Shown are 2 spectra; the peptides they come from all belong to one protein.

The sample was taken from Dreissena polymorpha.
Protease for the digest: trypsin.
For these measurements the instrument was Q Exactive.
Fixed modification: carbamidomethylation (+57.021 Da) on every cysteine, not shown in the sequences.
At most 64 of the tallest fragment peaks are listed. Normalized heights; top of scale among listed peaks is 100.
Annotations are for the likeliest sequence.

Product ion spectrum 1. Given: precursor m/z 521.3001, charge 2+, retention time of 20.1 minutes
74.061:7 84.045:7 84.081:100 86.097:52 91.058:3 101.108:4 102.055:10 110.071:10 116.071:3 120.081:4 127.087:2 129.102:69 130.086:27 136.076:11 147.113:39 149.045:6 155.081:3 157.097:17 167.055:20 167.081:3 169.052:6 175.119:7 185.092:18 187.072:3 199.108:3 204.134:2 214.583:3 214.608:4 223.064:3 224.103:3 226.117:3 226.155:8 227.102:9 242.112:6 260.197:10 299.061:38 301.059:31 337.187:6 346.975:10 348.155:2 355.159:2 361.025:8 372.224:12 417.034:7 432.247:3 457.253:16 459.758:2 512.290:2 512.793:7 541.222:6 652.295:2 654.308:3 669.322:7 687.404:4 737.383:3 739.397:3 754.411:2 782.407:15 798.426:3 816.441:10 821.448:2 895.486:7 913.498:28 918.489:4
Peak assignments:
147.113 y1
260.197 y2
687.404 y6
816.441 y7
913.498 y8
457.253 y8 2+
226.155 b2
669.322 b6
782.407 b7
895.486 b8
129.102 y1-H2O
130.086 y1-NH3
337.187 b3-H2O
652.295 b6-NH3
101.108 a1
754.411 a7
512.290 prec-H2O 2+
355.159 int(PEQ)
541.222 int(PEQGE)
654.308 int(PEQGEL)
84.045 immonium E-H2O
84.081 immonium K-NH3
86.097 immonium L/I
102.055 immonium E
Proposed peptide: KPEQGELLK
Estimated confidence: 99%

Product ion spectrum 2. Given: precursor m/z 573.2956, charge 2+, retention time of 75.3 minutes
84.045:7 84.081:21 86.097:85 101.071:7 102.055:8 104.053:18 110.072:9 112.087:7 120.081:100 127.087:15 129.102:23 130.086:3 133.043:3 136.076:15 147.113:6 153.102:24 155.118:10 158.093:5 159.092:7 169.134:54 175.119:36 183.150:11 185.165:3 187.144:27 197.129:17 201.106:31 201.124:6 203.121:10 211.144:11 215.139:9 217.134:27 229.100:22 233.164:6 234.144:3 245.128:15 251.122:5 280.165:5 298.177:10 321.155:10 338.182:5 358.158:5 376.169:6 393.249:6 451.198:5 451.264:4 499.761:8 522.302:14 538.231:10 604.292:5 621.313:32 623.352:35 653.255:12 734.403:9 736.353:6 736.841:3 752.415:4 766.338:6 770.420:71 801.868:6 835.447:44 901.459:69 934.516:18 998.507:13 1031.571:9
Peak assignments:
175.119 y1
338.182 y2
451.264 y3
522.302 y4
623.352 y5
770.420 y6
901.459 y7
998.507 y8
499.761 y8 2+
245.128 b2
376.169 b3
158.093 y1-NH3
321.155 y2-NH3
752.415 y6-H2O
358.158 b3-H2O
217.134 a2
201.106 int(PM-CO)
229.100 int(PM)
451.198 int(MFTA)
86.097 immonium L/I
104.053 immonium M
112.087 immonium R-NH3
120.081 immonium F
136.076 immonium Y
Proposed peptide: FPMFTAIYR
Estimated confidence: 99%

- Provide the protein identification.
  Glycerol-3-phosphate dehydrogenase [NAD(+)] (DPMN_078870, A0A9D3YR99).

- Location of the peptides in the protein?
  KPEQGELLK (172-180), FPMFTAIYR (320-328).

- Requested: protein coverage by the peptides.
  18 of 350 residues, which is 5%.